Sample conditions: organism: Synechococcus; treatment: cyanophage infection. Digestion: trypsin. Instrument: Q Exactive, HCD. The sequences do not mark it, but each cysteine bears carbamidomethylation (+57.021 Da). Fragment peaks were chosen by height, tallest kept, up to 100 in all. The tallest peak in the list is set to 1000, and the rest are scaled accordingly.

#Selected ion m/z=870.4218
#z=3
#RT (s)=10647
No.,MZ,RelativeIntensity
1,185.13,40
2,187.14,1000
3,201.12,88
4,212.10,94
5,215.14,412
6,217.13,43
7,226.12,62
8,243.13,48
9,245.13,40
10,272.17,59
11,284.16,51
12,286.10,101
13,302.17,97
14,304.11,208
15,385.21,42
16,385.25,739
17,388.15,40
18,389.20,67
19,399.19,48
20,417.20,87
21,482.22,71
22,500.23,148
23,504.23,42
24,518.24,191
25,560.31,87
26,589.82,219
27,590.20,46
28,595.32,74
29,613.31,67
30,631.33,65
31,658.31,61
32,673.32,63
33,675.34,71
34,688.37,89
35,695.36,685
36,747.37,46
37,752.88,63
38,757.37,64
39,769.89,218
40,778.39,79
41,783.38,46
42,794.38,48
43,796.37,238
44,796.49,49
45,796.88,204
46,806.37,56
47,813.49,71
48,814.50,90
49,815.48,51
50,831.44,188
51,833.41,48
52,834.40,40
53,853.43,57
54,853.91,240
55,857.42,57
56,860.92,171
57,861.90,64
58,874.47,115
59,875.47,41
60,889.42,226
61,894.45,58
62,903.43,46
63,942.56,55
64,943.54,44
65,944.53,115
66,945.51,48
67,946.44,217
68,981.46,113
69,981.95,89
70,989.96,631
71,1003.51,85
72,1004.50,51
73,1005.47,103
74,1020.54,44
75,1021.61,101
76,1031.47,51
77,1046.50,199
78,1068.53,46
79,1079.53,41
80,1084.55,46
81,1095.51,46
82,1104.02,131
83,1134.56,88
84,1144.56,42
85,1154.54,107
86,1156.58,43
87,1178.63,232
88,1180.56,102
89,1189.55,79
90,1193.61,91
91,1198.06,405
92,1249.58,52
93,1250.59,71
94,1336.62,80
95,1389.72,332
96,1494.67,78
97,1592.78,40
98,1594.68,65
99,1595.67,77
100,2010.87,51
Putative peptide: TISTDISNADSDPNPHIW(+31.99)LDPIR
Confidence: strong, 85%
Lower-ranked matches: another sequence or form (very weak, 15%)
PTMs: dioxidation on W18; Molecular formula: C112H173N31O41; Cleavages seen: 13 of 22; Stretches of unproven order: T1-I2, D10-S11, P13-N14, P15-I17, W18-D20, P21-R23
Ions assigned: [(187.14, "a2"), (385.25, "y3"), (695.36, "y11^2"), (989.96, "y17^2"), (215.14, "b2"), (1198.06, "y21^2"), (1389.72, "y11"), (853.91, "y14^2"), (1178.63, "y9"), (889.42, "y15^2"), (589.82, "y9^2"), (946.44, "y16^2"), (304.11, "internal STD"), (1046.50, "y18^2"), (518.24, "b5"), (831.44, "y6"), (500.23, "b5-H2O"), (1104.02, "y19^2"), (981.46, "y17-NH3^2"), (1154.54, "y20^2"), (286.10, "internal STD-H2O"), (302.17, "b3"), (212.10, "internal PN"), (201.12, "internal IS"), (417.20, "internal ISTD"), (1189.55, "y21-NH3^2"), (613.31, "b6-H2O"), (631.33, "b6"), (752.88, "y12^2"), (284.16, "b3-H2O"), (794.38, "internal PHIW(+31.99)LD"), (903.43, "b9"), (1095.51, "y19-NH3^2"), (385.21, "b4-H2O"), (388.15, "internal SNAD")]